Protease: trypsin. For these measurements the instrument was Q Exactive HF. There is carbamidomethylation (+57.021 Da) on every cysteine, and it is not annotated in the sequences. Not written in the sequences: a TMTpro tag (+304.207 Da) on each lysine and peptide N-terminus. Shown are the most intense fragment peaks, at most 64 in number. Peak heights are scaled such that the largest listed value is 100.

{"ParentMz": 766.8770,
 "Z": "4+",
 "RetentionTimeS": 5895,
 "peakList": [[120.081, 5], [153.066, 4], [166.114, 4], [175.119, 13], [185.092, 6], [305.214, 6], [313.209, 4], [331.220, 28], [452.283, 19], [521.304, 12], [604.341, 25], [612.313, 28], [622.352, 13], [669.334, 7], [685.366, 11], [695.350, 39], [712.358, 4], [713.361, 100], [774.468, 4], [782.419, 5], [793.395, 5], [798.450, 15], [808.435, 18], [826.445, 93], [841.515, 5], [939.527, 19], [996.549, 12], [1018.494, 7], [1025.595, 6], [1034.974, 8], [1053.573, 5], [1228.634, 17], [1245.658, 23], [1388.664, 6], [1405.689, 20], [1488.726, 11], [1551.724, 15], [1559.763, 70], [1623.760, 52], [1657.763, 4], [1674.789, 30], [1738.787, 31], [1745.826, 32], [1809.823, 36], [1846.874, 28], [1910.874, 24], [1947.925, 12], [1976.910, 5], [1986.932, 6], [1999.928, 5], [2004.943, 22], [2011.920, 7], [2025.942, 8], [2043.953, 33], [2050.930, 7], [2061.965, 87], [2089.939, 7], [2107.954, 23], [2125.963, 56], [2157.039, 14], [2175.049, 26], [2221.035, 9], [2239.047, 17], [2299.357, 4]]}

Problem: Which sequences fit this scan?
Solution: FCTLLGGTTADAM[Oxidation]CPILEFEADRR 0.99

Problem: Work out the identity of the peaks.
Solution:
120.081,immonium F
166.114,y2^2+
175.119,y1
305.214,cleaved tag
313.209,y2-H2O
331.220,y2
452.283,b1
612.313,b2
685.366,a3
695.350,b3-H2O
713.361,b3
793.395,y6
798.450,a4
808.435,b4-H2O
826.445,b4
939.527,b5
996.549,b6
1018.494,y8-NH3
1034.974,y18^2+
1053.573,b7
1228.634,y10-NH3
1245.658,y10
1388.664,y11-NH3
1405.689,y11
1488.726,y12-CH4SO
1559.763,y13-CH4SO
1623.760,y13
1674.789,y14-CH4SO
1738.787,y14
1745.826,y15-CH4SO
1809.823,y15
1846.874,y16-CH4SO
1910.874,y16
1947.925,y17-CH4SO
2004.943,y18-CH4SO
2011.920,y17
2050.930,y18-H2O
2061.965,y19-CH4SO
2107.954,y19-H2O
2125.963,y19
2175.049,y20-CH4SO
2221.035,y20-H2O
2239.047,y20

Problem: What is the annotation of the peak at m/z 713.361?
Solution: The peak at m/z 713.361 is b3: the first 3 residues (FCT), charge 1+.

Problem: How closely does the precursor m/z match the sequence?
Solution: Computed m/z 766.8770, giving 0.0 ppm error.

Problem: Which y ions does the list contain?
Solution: y1, y2, y6, y10, y11, y13, y14, y15, y16, y17, y18, y19 and y20.

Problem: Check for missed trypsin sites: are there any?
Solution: missed=1; after R23.